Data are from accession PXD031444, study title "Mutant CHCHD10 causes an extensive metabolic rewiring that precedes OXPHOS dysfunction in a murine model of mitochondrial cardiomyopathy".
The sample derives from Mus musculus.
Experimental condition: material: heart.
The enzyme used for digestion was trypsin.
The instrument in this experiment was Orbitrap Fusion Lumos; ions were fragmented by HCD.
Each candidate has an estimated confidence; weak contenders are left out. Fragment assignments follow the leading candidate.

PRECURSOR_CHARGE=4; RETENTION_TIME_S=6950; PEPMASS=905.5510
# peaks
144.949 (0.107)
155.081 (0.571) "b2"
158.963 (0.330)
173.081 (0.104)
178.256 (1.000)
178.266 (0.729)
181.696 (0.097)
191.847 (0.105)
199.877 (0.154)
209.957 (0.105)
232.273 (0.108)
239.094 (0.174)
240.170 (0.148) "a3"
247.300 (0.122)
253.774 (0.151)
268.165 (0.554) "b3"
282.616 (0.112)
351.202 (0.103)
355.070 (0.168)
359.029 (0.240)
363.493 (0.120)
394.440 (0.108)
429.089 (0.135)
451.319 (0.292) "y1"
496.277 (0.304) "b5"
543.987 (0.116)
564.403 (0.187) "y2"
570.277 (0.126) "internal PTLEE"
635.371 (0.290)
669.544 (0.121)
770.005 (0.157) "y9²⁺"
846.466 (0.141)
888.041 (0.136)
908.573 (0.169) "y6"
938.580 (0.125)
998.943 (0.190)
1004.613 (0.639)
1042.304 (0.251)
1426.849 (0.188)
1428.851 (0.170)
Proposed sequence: PGIVELPTLEELK[TMTpro]VEEVK[TMTpro]VSSAVLK[TMTpro]
Reliability: very likely, 90%
PTMs: a TMTpro tag on K13, a TMTpro tag on K18 and a TMTpro tag on K25 | Explained intensity: 27% | Bond coverage: 7 of 24 | Source protein: NADH dehydrogenase [ubiquinone] 1 alpha subcomplex subunit 8 (Ndufa8, Q9DCJ5) | Protein positions: 2-26 | Taxon: Mus musculus | Neutral mass: 3618.175 Da